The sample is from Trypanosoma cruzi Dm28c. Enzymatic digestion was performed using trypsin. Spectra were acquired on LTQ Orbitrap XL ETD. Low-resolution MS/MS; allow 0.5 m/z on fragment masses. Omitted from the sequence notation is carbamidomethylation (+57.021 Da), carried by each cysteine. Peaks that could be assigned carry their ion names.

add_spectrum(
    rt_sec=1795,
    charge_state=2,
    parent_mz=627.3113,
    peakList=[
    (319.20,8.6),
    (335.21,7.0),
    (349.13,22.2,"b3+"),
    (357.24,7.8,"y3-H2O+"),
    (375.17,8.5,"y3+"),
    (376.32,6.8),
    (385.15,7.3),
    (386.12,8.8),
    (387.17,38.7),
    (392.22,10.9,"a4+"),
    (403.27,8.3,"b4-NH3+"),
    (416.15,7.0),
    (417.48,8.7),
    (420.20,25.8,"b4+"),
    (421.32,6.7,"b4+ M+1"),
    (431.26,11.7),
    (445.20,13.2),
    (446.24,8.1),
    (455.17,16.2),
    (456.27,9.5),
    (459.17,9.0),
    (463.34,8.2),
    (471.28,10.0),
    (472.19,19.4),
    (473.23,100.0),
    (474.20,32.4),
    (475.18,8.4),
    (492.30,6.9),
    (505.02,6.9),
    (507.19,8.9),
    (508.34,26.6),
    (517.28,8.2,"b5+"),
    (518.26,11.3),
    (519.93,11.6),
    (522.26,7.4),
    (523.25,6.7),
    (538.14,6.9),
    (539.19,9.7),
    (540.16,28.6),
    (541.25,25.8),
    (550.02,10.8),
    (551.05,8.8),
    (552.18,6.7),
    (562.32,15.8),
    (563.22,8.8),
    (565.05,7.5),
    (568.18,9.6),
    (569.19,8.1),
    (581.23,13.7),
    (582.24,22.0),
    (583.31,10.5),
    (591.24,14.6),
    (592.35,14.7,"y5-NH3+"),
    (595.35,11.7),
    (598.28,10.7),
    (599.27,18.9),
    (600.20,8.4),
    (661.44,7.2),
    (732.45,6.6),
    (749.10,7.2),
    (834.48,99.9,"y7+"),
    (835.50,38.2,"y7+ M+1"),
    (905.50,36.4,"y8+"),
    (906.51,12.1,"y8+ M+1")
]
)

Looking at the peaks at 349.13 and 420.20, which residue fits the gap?
The distance between the peaks is 71.07, which fits the residue mass of alanine (A), 71.04.

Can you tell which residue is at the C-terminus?
That is lysine (K).

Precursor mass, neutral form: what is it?
1252.608 Da, the result of (m/z minus 1.00728) times 2.

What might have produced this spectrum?
YGQAPQYAEVK 0.99

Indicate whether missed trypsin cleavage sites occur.
None were missed.

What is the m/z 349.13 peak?
m/z: 349.13 | Ion: b3+ | Description: the first 3 residues (YGQ), charge 1+